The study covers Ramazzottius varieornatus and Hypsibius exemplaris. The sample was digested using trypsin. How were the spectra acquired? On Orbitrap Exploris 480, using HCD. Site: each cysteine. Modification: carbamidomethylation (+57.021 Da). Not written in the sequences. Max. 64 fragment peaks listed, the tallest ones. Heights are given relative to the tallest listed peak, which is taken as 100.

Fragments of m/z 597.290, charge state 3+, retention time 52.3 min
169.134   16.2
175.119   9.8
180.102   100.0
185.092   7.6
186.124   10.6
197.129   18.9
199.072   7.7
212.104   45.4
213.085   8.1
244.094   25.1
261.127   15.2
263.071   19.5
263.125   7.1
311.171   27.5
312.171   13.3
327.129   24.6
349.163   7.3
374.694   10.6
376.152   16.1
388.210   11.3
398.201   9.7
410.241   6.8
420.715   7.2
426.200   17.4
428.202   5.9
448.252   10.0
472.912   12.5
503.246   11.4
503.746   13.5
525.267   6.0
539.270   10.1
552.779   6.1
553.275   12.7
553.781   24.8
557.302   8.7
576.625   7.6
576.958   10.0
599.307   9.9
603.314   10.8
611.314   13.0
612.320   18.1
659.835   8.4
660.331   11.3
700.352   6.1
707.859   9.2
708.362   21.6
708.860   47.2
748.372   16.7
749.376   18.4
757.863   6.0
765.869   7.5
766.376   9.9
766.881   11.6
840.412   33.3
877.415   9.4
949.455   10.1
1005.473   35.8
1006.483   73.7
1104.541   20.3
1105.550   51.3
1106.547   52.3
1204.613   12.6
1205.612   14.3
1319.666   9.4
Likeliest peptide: IM(ox)DPNVVGAEHYTTAR [99%]
Elemental formula: C76H120N22O26S | Theoretical neutral mass: 1788.8465 Da | Explained intensity: 19% | Bond coverage: 9 of 15 | Order taken from the database: I1-M2, P4-V6, G8-A9, T13-A15
Peak identities:
169.134   16.2 [unassigned]
175.119   9.8 [y1]
180.102   100.0 [unassigned]
185.092   7.6 [unassigned]
186.124   10.6 [unassigned]
197.129   18.9 [b2-CH4SO]
199.072   7.7 [unassigned]
212.104   45.4 [unassigned]
213.085   8.1 [unassigned]
244.094   25.1 [unassigned]
261.127   15.2 [b2]
263.071   19.5 [unassigned]
263.125   7.1 [unassigned]
311.171   27.5 [unassigned]
312.171   13.3 [unassigned]
327.129   24.6 [unassigned]
349.163   7.3 [unassigned]
374.694   10.6 [y6++]
376.152   16.1 [b3]
388.210   11.3 [unassigned]
398.201   9.7 [unassigned]
410.241   6.8 [unassigned]
420.715   7.2 [unassigned]
426.200   17.4 [unassigned]
428.202   5.9 [unassigned]
448.252   10.0 [y4]
472.912   12.5 [unassigned]
503.246   11.4 [y9++]
503.746   13.5 [y9++ isotope]
525.267   6.0 [unassigned]
539.270   10.1 [unassigned]
552.779   6.1 [y10++]
553.275   12.7 [unassigned]
553.781   24.8 [unassigned]
557.302   8.7 [unassigned]
576.625   7.6 [unassigned]
576.958   10.0 [unassigned]
599.307   9.9 [unassigned]
603.314   10.8 [unassigned]
611.314   13.0 [y5]
612.320   18.1 [unassigned]
659.835   8.4 [unassigned]
660.331   11.3 [unassigned]
700.352   6.1 [unassigned]
707.859   9.2 [y13++]
708.362   21.6 [unassigned]
708.860   47.2 [unassigned]
748.372   16.7 [y6]
749.376   18.4 [unassigned]
757.863   6.0 [unassigned]
765.869   7.5 [unassigned]
766.376   9.9 [unassigned]
766.881   11.6 [unassigned]
840.412   33.3 [unassigned]
877.415   9.4 [y7]
949.455   10.1 [unassigned]
1005.473   35.8 [y9]
1006.483   73.7 [unassigned]
1104.541   20.3 [y10]
1105.550   51.3 [unassigned]
1106.547   52.3 [unassigned]
1204.613   12.6 [unassigned]
1205.612   14.3 [unassigned]
1319.666   9.4 [unassigned]